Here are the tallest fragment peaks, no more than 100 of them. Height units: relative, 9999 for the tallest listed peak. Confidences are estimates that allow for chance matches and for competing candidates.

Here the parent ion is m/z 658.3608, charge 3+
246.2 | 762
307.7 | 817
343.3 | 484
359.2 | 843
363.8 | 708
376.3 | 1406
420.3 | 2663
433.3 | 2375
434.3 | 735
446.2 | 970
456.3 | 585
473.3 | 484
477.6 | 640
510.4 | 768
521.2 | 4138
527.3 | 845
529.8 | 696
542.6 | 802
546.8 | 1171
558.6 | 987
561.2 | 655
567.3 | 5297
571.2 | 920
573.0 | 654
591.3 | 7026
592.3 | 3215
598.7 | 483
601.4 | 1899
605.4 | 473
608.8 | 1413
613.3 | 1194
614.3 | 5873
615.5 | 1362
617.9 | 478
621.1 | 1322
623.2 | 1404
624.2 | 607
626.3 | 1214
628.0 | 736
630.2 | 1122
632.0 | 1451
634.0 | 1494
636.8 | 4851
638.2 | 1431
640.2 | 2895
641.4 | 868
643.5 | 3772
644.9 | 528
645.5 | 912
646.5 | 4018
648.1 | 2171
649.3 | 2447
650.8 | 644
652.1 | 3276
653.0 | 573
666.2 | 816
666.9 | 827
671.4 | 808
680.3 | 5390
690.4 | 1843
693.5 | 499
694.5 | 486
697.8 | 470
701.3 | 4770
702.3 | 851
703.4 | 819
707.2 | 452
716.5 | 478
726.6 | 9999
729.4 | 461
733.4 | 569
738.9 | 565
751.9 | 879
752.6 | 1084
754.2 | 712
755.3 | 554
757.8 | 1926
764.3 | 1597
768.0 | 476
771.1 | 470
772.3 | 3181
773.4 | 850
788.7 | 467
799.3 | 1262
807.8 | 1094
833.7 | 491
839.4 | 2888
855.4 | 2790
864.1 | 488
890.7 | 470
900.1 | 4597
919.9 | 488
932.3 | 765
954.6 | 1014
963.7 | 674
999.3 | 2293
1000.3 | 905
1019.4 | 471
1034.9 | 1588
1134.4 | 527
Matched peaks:
mz,ion
246.2,y2
359.2,y3
446.2,y4
614.3,y6
701.3,y7
772.3,y8
932.3,y9
1019.4,y10
510.4,y10²⁺
1134.4,y11
716.5,y14²⁺
613.3,b4
726.6,b5
839.4,b6
954.6,b7
521.2,b8²⁺
601.4,b9²⁺
636.8,b10²⁺
680.3,b11²⁺
764.3,b13²⁺
807.8,b14²⁺
900.1,b16²⁺
671.4,b11-H2O²⁺
855.4,b15-H2O²⁺
615.5,y6 13C
702.3,y7 13C
773.4,y8 13C
Matches:
1) (tmt)-ALQALIDSC(cam)ASPASLAR, very strong
Molecular formula: C81[13C]4H146N23[15N]O27S
Theoretical neutral mass: 1972.0615 Da
Precursor error: -0.4 ppm
Bond coverage: 13 of 16
Precursor neutral mass: 1972.061 Da
Peptide ends: one end was not made by the enzyme

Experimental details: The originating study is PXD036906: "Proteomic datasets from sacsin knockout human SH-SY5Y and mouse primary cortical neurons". The sample was prepared from Mus musculus. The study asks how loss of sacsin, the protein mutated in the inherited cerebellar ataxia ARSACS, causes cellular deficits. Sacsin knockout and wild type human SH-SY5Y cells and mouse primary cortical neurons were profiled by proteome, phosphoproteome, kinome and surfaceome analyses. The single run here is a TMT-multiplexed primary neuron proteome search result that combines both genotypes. Proteolysis was carried out with trypsin. Fragmentation used: CID. Fragments were measured at unit resolution, so match them within 0.5 m/z.